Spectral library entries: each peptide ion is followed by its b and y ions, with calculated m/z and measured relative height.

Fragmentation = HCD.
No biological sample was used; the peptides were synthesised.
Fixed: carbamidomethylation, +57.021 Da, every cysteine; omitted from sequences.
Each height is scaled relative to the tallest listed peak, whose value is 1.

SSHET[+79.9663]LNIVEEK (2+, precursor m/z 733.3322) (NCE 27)
    (147.113 0.180) y1
    (276.155 0.310) y2
    (312.130 0.180) b3
    (405.198 0.250) y3
    (441.173 0.300) b4
    (504.266 0.170) y4
    (513.249 0.070) y8²⁺
    (617.350 0.070) y5
    (622.187 0.050) b5
    (646.300 1.000) y10²⁺
    (689.816 0.160) y11²⁺
    (731.393 0.260) y6
    (735.271 0.080) b6
    (844.477 0.260) y7
    (849.314 0.080) b7
    (962.398 0.260) b8
    (1025.491 0.090) y8
    (1061.466 0.190) b9
    (1154.534 0.090) y9
    (1190.509 0.170) b10
    (1319.552 0.110) b11

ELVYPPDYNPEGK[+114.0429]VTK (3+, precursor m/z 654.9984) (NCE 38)
    (147.113 0.200) y1
    (243.134 1.000) b2
    (248.160 0.280) y2
    (342.202 0.220) b3
    (347.229 0.140) y3
    (436.745 0.140) y7²⁺
    (505.266 0.040) b4
    (589.367 0.050) y4
    (646.388 0.460) y5
    (681.338 0.130) y11²⁺
    (729.865 0.680) y12²⁺
    (775.431 0.190) y6
    (872.484 0.840) y7
    (986.527 0.130) y8
    (1149.590 0.100) y9
    (1264.617 0.080) y10
    (1361.670 0.210) y11

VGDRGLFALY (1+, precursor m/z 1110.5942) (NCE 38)
    (157.097 0.120) b2
    (182.081 0.080) y1
    (272.124 0.180) b3
    (295.165 0.210) y2
    (428.225 0.760) b4
    (485.247 0.220) b5
    (598.331 0.150) b6
    (745.399 0.250) b7
    (816.436 0.390) b8
    (839.477 1.000) y7
    (929.520 0.250) b9
    (1011.526 0.100) y9

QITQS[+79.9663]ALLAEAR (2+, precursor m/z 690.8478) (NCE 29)
    (175.119 0.200) y1
    (242.150 0.400) b2
    (246.156 0.590) y2
    (343.198 0.170) b3
    (375.199 0.400) y3
    (446.236 1.000) y4
    (471.256 0.050) b4
    (519.753 0.110) y9²⁺
    (559.320 0.930) y5
    (570.276 0.170) y10²⁺
    (672.404 0.660) y6
    (743.441 0.500) y7
    (822.376 0.060) b7
    (910.439 0.480) y8
    (1139.546 0.630) y10

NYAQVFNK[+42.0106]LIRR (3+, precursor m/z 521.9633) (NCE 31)
    (175.119 0.030) y1
    (278.114 0.060) b2
    (349.151 0.030) b3
    (421.272 0.010) y6²⁺
    (494.806 0.100) y7²⁺
    (544.340 0.170) y8²⁺
    (608.370 0.390) y9²⁺
    (643.888 1.000) y10²⁺
    (725.420 0.080) y11²⁺

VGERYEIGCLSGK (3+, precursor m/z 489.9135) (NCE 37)
    (147.113 0.350) y1
    (157.097 0.090) b2
    (204.134 0.650) y2
    (282.644 0.040) y5²⁺
    (291.166 1.000) y3
    (367.677 0.020) b6²⁺
    (404.250 0.350) y4
    (424.219 0.010) b7²⁺
    (442.241 0.130) b4
    (564.281 0.150) y5
    (591.800 0.050) y10²⁺
    (605.304 0.080) b5
    (621.302 0.650) y6
    (656.322 0.090) y11²⁺
    (661.314 0.020) b12²⁺
    (684.832 0.790) y12²⁺
    (734.347 0.740) b6
    (847.431 0.030) b7
    (863.429 0.040) y8
    (904.452 0.070) b8
    (1026.492 0.030) y9
    (1064.483 0.020) b9

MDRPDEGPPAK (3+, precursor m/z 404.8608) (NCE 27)
    (147.113 0.080) y1
    (206.631 0.050) y4²⁺
    (218.150 0.030) y2
    (247.075 0.010) b2
    (308.131 0.010) b5²⁺
    (315.203 0.120) y3
    (372.653 0.020) b6²⁺
    (401.163 0.030) b7²⁺
    (403.176 0.020) b3
    (405.703 0.020) y8²⁺
    (412.255 0.100) y4
    (449.690 0.020) b8²⁺
    (469.277 0.090) y5
    (483.754 0.210) y9²⁺
    (541.267 1.000) y10²⁺
    (598.320 0.050) y6
    (615.255 0.060) b5
    (713.346 0.010) y7
    (744.298 0.030) b6
    (801.320 0.090) b7
    (810.399 0.030) y8

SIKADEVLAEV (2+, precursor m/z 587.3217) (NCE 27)
    (118.086 0.200) y1
    (201.123 0.050) b2
    (247.129 0.220) y2
    (318.166 0.140) y3
    (322.666 0.010) b6²⁺
    (329.218 0.030) b3
    (372.200 0.100) b7²⁺
    (400.255 0.060) b4
    (428.742 0.340) b8²⁺
    (431.250 0.040) y4
    (464.261 0.160) b9²⁺
    (515.282 0.090) b5
    (528.782 0.020) b10²⁺
    (530.318 0.010) y5
    (644.325 0.160) b6
    (743.393 1.000) b7
    (856.477 0.740) b8
    (927.515 0.570) b9
    (973.520 0.080) y9
    (1056.557 0.250) b10

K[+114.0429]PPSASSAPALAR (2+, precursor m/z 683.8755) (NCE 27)
    (175.119 0.020) y1
    (246.156 0.020) y2
    (340.198 0.370) b2
    (437.251 0.020) b3
    (514.280 0.160) y11²⁺
    (524.283 0.040) b4
    (527.330 0.070) y5
    (562.807 1.000) y12²⁺
    (595.320 0.060) b5
    (598.367 0.020) y6
    (682.352 0.020) b6
    (685.399 0.050) y7
    (772.431 0.110) y8
    (840.421 0.030) b8
    (843.468 0.110) y9
    (930.500 0.080) y10
    (1027.553 0.880) y11
    (1124.606 0.130) y12